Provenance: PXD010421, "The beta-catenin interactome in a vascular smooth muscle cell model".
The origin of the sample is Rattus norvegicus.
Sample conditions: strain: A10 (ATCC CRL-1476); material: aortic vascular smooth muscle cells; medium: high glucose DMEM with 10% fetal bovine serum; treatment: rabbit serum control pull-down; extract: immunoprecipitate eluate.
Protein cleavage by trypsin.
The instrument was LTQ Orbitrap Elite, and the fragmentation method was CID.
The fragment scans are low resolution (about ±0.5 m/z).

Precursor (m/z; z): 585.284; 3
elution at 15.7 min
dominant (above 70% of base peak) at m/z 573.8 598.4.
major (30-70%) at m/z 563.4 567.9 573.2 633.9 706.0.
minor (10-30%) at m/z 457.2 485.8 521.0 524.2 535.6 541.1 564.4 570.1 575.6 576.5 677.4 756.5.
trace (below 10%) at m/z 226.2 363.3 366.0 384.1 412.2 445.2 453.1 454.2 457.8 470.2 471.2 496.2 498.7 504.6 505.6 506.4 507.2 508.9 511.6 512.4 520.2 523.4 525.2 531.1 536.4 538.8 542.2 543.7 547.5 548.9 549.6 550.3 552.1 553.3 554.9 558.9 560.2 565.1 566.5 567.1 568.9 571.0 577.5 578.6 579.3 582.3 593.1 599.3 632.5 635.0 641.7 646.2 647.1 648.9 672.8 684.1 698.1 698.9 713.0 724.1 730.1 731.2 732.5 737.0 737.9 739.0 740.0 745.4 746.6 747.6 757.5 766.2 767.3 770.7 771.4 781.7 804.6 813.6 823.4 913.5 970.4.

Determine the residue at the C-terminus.
Arginine, written R.

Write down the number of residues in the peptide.
Number of residues: 17.

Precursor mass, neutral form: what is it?
The m/z less the proton mass (1.00728), all multiplied by 3, is 1752.830 Da.

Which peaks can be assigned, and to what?
445.2  y4
582.3  y5
745.4  y6
913.5  y8
457.2  y8^2+
970.4  y9
485.8  y9^2+
598.4  y11^2+
633.9  y12^2+
677.4  y13^2+
706.0  y14^2+
756.5  y15^2+
579.3  parent-H2O^3+
746.6  y6 iso1

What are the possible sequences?
QNTGSAPQGPAYHGVNR - near certain